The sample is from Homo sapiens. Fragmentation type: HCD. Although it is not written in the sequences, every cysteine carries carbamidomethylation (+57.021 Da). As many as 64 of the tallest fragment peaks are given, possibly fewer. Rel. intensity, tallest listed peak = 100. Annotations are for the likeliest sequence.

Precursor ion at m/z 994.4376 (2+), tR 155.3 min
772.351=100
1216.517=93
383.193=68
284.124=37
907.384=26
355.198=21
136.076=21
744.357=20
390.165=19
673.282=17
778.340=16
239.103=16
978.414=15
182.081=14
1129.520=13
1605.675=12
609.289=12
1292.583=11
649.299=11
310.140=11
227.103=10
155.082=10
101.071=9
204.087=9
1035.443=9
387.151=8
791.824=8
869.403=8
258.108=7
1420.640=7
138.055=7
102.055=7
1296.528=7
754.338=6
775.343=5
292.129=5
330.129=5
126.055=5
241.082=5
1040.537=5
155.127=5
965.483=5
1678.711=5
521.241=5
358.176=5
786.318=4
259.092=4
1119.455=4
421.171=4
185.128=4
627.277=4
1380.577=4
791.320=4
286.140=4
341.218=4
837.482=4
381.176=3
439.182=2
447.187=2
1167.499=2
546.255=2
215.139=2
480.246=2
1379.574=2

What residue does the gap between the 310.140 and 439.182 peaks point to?
Peak-to-peak difference 129.042; matches glutamate (E), residue mass 129.043.

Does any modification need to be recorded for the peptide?
No modification to report.

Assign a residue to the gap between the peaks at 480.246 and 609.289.
The separation is 129.043, consistent with glutamate (E) at residue mass 129.043.

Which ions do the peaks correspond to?
772.351 (b7+); 1216.517 (y10+); 383.193 (b4+); 284.124 (b3+); 355.198 (a4+); 136.076 (Imm-Y); 744.357 (a7+); 390.165 (int. PEY); 778.340 (int. PPYYQE); 239.103 (y2+); 182.081 (y1+); 1129.520 (b10+); 1605.675 (y13+); 609.289 (b6+); 1292.583 (b11+); 649.299 (int. PPYYQ); 310.140 (y3+); 227.103 (int. PE); 155.082 (b2+); 101.071 (Imm-Q); 387.151 (int. QEE); 869.403 (b8+); 258.108 (int. QE); 1420.640 (b12+); 102.055 (Imm-E); 754.338 (b7-H2O+); 292.129 (y3-H2O+); 330.129 (int. EEA); 241.082 (int. EE-H2O); 521.241 (int. YPPY); 358.176 (int. YPP); 259.092 (int. EE); 1119.455 (y9+); 421.171 (y4-H2O+); 286.140 (int. GEV); 439.182 (y4+); 480.246 (b5+); 1379.574 (y11+)

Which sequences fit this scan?
PGEVPEYPPYYQEEAGY
Reliability: confident

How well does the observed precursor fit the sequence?
Since the calculated m/z is 994.4334, the error works out to +4.2 ppm.